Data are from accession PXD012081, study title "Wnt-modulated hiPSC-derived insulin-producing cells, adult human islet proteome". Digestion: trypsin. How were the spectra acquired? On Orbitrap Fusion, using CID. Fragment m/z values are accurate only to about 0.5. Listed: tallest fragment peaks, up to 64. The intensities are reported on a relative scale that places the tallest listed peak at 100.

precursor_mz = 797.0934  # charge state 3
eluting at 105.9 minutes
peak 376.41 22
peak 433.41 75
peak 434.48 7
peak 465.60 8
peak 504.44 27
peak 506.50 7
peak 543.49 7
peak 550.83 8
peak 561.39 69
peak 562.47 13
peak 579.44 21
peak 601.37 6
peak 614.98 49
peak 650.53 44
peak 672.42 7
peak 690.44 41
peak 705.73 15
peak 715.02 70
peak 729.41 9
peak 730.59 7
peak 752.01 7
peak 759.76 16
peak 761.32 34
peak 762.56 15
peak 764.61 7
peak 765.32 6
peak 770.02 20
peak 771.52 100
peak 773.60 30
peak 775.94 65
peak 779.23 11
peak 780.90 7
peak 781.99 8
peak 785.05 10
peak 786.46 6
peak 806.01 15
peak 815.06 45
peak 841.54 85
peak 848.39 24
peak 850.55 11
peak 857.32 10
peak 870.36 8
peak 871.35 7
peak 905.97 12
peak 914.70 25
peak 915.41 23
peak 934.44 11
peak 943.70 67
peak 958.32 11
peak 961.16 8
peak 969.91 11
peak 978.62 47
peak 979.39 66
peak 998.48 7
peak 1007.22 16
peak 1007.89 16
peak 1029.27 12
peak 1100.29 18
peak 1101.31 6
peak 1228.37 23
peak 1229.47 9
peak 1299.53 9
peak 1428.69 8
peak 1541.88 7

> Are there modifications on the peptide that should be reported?
Yes. To be listed: a TMT 6/10/11-plex tag on the N-terminus and a TMT 6/10/11-plex tag on K22.

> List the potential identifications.
(+229.16)-GPADSLSTAAGAAELSAEGAGK(+229.16) (prob. 99%)

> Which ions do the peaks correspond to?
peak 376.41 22 y1
peak 433.41 75 y2
peak 434.48 7 y2 13C
peak 465.60 8 ?
peak 504.44 27 y3
peak 506.50 7 ?
peak 543.49 7 y4-H2O
peak 550.83 8 b10²⁺
peak 561.39 69 y4
peak 562.47 13 y4 13C
peak 579.44 21 b11²⁺
peak 601.37 6 ?
peak 614.98 49 b12²⁺
peak 650.53 44 b13²⁺
peak 672.42 7 ?
peak 690.44 41 y5
peak 705.73 15 ?
peak 715.02 70 b14²⁺
peak 729.41 9 ?
peak 730.59 7 ?
peak 752.01 7 ?
peak 759.76 16 ?
peak 761.32 34 y6
peak 762.56 15 ?
peak 764.61 7 ?
peak 765.32 6 ?
peak 770.02 20 ?
peak 771.52 100 b15²⁺
peak 773.60 30 ?
peak 775.94 65 ?
peak 779.23 11 ?
peak 780.90 7 ?
peak 781.99 8 ?
peak 785.05 10 ?
peak 786.46 6 ?
peak 806.01 15 b16-H2O²⁺
peak 815.06 45 b16²⁺
peak 841.54 85 b17-H2O²⁺
peak 848.39 24 y7
peak 850.55 11 b17²⁺
peak 857.32 10 b7
peak 870.36 8 ?
peak 871.35 7 ?
peak 905.97 12 b18-H2O²⁺
peak 914.70 25 ?
peak 915.41 23 b18²⁺
peak 934.44 11 b19-H2O²⁺
peak 943.70 67 b19²⁺
peak 958.32 11 b8
peak 961.16 8 ?
peak 969.91 11 b20-H2O²⁺
peak 978.62 47 ?
peak 979.39 66 b20²⁺
peak 998.48 7 b21-H2O²⁺
peak 1007.22 16 ?
peak 1007.89 16 b21²⁺
peak 1029.27 12 ?
peak 1100.29 18 ?
peak 1101.31 6 ?
peak 1228.37 23 ?
peak 1229.47 9 ?
peak 1299.53 9 b13
peak 1428.69 8 b14
peak 1541.88 7 b15

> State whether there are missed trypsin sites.
None present.

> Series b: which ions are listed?
b7, b8, b10, b11, b12, b13, b14, b15, b16, b17, b18, b19, b20 and b21.